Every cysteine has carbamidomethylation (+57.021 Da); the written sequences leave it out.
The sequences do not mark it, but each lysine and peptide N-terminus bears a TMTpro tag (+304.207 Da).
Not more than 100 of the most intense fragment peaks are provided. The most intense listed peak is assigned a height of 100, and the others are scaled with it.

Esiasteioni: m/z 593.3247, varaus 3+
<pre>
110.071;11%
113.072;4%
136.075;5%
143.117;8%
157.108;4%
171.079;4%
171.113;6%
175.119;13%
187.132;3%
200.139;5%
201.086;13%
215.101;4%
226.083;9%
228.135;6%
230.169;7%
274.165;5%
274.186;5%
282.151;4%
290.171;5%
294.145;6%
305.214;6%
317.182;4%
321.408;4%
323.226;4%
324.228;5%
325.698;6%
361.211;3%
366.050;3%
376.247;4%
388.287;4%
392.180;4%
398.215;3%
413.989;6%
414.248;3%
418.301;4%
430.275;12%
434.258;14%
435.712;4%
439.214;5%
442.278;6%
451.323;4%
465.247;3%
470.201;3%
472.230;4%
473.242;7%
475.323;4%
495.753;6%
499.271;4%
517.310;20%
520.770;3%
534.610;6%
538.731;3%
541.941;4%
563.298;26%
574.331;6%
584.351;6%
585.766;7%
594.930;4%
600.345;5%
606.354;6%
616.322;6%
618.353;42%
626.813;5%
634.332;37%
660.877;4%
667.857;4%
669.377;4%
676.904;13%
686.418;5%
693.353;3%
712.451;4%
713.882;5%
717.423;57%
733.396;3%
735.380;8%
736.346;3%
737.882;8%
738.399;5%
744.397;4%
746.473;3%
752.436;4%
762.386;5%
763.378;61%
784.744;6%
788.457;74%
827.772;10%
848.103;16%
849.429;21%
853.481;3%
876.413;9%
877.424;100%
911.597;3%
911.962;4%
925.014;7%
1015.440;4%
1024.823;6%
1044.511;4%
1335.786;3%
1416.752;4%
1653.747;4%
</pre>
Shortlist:
* EEAENIAVTSGVVR, probability 0.99
Formula: C69[13C]7H129N19[15N]2O27
Calculated monoisotopic mass: 1776.9542 Da
Precursor error: -1.1 ppm
Protein's organism: Homo sapiens
Cleavage: one end was not made by the enzyme
Stretches of unproven order: none
Matched peaks:
mz,ion
143.12,internal AV-CO
157.11,y1-H2O
171.11,internal AV
175.12,y1
187.13,y3++
200.14,internal NI-CO
201.09,internal EA
228.14,internal NI
274.19,y2
305.21,tag ion
430.28,y4
434.26,b1
442.28,y9-H2O++
517.31,y5
563.30,b2
600.35,y6-H2O
616.32,b3-H2O
618.35,y6
634.33,b3
717.42,y7
735.38,a4
763.38,b4
788.46,y8
849.43,a5
877.42,b5
1044.51,b7-NH3

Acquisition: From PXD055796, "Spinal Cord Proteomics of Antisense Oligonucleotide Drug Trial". In terms of species, the sample is from Homo sapiens. Conditions of this sample: run type: fraction series; material: spinal cord tissue; extract: high-pH reversed-phase peptide fraction; fraction: 43. Proteolysis was carried out with trypsin. The spectra come from Orbitrap Astral, and fragmentation was by HCD.